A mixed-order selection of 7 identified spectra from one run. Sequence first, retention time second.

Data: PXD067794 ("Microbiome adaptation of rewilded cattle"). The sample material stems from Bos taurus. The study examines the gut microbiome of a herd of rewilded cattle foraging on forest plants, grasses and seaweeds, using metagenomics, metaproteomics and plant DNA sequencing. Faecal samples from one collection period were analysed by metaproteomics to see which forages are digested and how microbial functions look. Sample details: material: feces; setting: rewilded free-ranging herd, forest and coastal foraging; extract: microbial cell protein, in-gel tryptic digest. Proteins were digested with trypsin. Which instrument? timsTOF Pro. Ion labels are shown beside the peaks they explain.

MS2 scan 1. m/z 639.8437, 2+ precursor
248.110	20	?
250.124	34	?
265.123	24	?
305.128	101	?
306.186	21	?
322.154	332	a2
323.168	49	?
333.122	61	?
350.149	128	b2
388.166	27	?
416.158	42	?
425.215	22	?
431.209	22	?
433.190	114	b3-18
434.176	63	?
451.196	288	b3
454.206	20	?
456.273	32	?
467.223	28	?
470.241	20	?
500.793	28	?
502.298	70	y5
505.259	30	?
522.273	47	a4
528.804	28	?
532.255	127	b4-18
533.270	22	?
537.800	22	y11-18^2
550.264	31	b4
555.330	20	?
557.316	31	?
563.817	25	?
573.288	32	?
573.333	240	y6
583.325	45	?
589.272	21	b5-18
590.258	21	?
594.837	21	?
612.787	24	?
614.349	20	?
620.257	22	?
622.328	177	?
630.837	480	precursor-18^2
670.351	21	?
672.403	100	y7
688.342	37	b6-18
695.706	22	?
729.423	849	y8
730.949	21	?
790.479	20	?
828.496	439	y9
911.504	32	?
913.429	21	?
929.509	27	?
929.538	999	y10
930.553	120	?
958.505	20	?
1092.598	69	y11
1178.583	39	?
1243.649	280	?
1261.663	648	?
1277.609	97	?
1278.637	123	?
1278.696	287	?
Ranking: {"WYTVGVAGNAIK": "99%"}
Elution time: 42.8 minutes

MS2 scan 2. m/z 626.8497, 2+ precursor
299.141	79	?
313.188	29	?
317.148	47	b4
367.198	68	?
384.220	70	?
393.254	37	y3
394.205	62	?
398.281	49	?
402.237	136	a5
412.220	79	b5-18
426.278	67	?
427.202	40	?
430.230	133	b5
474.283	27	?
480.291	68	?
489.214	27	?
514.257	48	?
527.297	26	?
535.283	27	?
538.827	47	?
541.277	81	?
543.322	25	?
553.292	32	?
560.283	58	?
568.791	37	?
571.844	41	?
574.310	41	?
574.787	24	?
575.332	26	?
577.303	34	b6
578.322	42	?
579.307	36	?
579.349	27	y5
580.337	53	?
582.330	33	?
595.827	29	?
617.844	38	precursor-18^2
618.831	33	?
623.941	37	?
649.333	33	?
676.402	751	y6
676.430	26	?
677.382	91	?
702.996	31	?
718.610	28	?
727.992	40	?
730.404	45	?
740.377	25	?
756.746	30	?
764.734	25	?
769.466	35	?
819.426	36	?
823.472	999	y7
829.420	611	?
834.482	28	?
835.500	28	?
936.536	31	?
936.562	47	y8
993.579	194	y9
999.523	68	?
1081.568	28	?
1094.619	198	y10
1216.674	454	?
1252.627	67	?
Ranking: {"GTTGIFPVSFVK": "99%"}
Elution time: 61.0 minutes

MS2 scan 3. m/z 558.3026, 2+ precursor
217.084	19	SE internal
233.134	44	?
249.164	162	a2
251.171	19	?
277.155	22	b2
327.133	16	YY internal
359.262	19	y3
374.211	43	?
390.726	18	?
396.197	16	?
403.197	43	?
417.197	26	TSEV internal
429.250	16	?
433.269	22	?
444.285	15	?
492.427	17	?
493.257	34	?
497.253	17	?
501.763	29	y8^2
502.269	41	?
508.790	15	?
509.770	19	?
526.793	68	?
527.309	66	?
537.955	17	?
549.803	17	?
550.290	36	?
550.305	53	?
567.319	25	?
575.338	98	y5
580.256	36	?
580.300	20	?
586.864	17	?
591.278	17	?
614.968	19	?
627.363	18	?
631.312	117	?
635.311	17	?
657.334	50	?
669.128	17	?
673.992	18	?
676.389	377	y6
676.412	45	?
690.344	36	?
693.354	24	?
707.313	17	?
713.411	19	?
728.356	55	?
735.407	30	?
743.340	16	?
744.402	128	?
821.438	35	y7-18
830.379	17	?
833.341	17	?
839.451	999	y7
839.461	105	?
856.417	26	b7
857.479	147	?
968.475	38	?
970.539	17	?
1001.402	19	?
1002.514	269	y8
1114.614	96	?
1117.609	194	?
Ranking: {"LYYTSEVIK": "99%"}
Elution time: 33.6 minutes

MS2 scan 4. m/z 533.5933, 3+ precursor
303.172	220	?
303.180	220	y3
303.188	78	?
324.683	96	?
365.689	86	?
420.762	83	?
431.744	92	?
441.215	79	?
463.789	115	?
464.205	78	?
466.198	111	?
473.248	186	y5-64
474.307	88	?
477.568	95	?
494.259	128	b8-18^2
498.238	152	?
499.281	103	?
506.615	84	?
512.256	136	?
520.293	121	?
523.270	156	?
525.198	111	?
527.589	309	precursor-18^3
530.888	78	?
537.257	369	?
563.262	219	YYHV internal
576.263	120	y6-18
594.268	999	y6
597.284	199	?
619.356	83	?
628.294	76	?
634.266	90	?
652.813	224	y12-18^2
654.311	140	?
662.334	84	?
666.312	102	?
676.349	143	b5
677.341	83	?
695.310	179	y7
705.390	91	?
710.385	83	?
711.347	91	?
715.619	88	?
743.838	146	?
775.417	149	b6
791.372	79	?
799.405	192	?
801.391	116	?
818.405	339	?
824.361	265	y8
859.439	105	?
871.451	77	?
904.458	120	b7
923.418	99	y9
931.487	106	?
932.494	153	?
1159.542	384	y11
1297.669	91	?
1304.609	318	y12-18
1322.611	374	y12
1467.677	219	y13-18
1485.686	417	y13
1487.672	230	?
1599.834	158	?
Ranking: {"IYYHVVETGSM[Oxidation]GAR": "99%"}
Elution time: 20.9 minutes

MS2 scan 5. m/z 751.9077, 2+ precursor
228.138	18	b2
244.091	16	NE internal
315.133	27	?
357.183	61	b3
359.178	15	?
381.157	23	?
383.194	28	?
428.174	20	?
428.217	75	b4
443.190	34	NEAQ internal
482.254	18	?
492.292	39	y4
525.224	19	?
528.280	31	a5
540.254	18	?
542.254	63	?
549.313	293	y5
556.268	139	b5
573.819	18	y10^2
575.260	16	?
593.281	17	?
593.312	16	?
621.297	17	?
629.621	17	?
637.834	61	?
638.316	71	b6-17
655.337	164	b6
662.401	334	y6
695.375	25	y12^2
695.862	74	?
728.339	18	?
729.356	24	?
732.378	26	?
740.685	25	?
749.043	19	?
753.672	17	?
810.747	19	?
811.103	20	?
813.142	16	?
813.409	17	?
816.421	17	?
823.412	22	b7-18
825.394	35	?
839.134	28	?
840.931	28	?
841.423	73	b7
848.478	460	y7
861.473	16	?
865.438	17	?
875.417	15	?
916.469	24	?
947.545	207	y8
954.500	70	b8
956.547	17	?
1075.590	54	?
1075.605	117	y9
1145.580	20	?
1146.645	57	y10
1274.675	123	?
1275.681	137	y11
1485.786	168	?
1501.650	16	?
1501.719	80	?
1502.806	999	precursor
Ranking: {"INEAQVWIGGFIR": "99%"}
Elution time: 68.9 minutes

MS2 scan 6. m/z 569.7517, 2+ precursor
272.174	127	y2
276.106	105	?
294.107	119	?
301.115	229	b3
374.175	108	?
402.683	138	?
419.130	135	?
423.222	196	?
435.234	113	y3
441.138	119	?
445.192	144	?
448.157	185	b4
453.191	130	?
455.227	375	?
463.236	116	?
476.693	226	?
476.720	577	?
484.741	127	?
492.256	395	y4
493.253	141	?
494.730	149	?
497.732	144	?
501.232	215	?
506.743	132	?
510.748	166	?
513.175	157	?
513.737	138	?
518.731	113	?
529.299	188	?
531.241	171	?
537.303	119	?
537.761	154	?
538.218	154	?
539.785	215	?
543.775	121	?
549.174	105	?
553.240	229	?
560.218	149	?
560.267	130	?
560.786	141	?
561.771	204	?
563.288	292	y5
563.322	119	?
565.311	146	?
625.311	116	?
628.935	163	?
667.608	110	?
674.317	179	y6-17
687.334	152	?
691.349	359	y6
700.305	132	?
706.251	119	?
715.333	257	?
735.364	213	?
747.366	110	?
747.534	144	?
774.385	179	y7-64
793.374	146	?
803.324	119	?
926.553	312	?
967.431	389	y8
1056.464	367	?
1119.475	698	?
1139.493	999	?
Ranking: {"GNEM[Oxidation]QAGYPR": "99%"}
Elution time: 8.5 minutes

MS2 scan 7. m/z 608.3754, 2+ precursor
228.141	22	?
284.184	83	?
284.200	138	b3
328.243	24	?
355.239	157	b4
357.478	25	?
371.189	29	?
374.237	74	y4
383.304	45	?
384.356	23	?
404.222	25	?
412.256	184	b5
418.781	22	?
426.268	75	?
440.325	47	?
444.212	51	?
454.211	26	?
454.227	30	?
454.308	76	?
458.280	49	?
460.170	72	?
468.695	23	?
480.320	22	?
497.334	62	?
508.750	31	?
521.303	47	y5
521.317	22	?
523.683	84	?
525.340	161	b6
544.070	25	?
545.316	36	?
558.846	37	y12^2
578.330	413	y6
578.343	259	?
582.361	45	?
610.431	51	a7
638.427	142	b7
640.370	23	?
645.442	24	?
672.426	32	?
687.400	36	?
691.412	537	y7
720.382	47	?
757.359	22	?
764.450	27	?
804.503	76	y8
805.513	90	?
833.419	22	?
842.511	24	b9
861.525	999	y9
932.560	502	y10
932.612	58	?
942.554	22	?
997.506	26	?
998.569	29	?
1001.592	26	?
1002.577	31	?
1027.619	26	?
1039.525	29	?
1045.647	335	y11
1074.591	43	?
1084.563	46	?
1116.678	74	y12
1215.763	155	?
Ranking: {"VALAGILGFGLGK": "99%"}
Elution time: 75.0 minutes